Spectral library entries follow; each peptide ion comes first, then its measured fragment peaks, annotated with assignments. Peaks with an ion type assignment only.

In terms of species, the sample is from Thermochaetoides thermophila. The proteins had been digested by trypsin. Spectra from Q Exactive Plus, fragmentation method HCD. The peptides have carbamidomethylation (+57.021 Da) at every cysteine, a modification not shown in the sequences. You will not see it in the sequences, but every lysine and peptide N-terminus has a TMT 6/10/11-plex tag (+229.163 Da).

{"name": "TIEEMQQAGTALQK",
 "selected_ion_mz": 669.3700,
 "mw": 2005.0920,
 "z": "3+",
 "MZ": [101.071,104.053,200.102,212.102,230.113,230.170,257.124,260.106,376.275,444.301,487.306,504.333,573.344,617.417,674.391,684.376,688.454,702.386,789.503,805.432,828.514,833.428,846.524,899.551,917.562,933.493,961.485,1045.625,1089.542,1160.580,1217.599],
 "ab": [5,15,4,8,4,16,9,7,43,8,8,59,20,48,7,4,27,100,11,6,10,68,34,7,17,5,43,5,14,7,4],
 "ion": ["imm Q","imm M","internal QA","internal AGT-H2O","internal AGT","cleaved tag","internal QQ","internal MQ","y_1","b_2","y_2-NH3","y_2","b_3","y_3","a_4","b_4-H2O","y_4","b_4","y_5","a_5","y_6-H2O","b_5","y_6","y_7-H2O","y_7","a_6","b_6","y_8","b_7","b_8","b_9"]}
Chance of being right: 99%

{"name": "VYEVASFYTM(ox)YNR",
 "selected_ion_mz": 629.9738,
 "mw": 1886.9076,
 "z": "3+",
 "MZ": [102.055,120.080,136.075,175.118,207.112,230.170,235.108,289.161,329.238,432.189,452.223,492.302,535.262,593.348,599.259,621.343,636.308,692.418,700.307,720.412,791.449,799.372,846.349,860.470,863.370,878.481,946.439,997.555,1007.538,1010.439,1025.548,1033.472,1097.469,1104.506],
 "ab": [7,64,43,18,14,15,5,4,12,5,14,17,12,9,13,100,39,8,36,73,42,48,4,48,34,40,15,4,13,9,7,23,12,4],
 "ion": ["imm E","imm F","imm Y","y_1","internal SF-CO","cleaved tag","internal SF","y_2","b_1","y_6^2+","y_3","b_2","y_4-CH4SO","a_3","y_4","b_3","y_5-CH4SO","a_4","y_5","b_4","b_5","y_6-CH4SO","y_6-NH3","b_6-H2O","y_6","b_6","y_7-CH4SO","a_7","b_7-H2O","y_7","b_7","y_8-CH4SO","y_8","y_9-CH4SO"]}
Chance of being right: 99%

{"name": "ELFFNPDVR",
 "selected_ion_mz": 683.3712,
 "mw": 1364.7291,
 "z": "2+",
 "MZ": [120.081,158.092,175.119,185.092,213.087,230.170,257.160,274.187,312.154,331.217,359.212,444.301,469.239,472.296,486.266,583.282,591.370,600.308,619.364,674.364,674.863,738.439,747.377,766.432,852.481,880.476,894.446,977.532,1007.529,1075.526,1092.554],
 "ab": [3,2,16,1,4,13,5,100,2,5,15,4,4,13,3,2,4,2,20,1,2,3,5,15,5,25,7,2,9,3,45],
 "ion": ["imm F","y_1-NH3","y_1","internal PD-CO","internal PD","cleaved tag","y_2-NH3","y_2","internal PDV","a_1","b_1","a_2","y_4-NH3","b_2","y_4","y_5-NH3","a_3","y_5","b_3","parent-H2O^2+","parent-NH3^2+","a_4","y_6","b_4","a_5","b_5","y_7","b_6","y_8","b_7-NH3","b_7"]}
Chance of being right: 99%

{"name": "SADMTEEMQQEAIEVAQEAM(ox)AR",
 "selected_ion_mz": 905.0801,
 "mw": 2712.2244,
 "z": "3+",
 "MZ": [104.053,175.119,230.170,240.097,241.081,243.133,246.155,257.124,258.108,259.091,260.106,329.145,386.166,393.191,400.229,464.227,503.266,529.274,593.270,634.305,657.331,717.345,721.329,728.368,735.353,792.366,827.436,836.399,864.395,891.434,956.479,965.444,975.427,993.438,1020.477,1069.562,1096.481,1106.463,1124.478,1133.560,1140.599,1204.595,1224.541,1252.535,1269.646,1333.640,1380.603,1397.698,1580.678],
 "ab": [10,6,6,11,6,5,5,9,14,5,9,9,4,5,6,11,14,6,10,19,13,6,17,27,22,30,21,4,42,19,36,9,4,100,32,19,5,4,48,16,17,12,4,35,9,8,4,4,5],
 "ion": ["imm M","y_1","cleaved tag","internal QE-H2O","internal EE-H2O","internal IE","y_2","internal QQ","internal QE","internal EE","internal MQ","internal QEA","internal QQE","y_3","y_4-CH4SO","y_4","b_3","y_5-CH4SO","y_5","b_4","y_6-CH4SO","b_5-H2O","y_6","y_7-CH4SO","b_5","y_7","y_8-CH4SO","a_6","b_6","y_8","y_9-CH4SO","a_7","b_7-H2O","b_7","y_9","y_10-CH4SO","a_8","b_8-H2O","b_8","y_10","y_11-CH4SO","y_11","a_9","b_9","y_12-CH4SO","y_12","b_10","y_13-CH4SO","b_12"]}
Chance of being right: 99%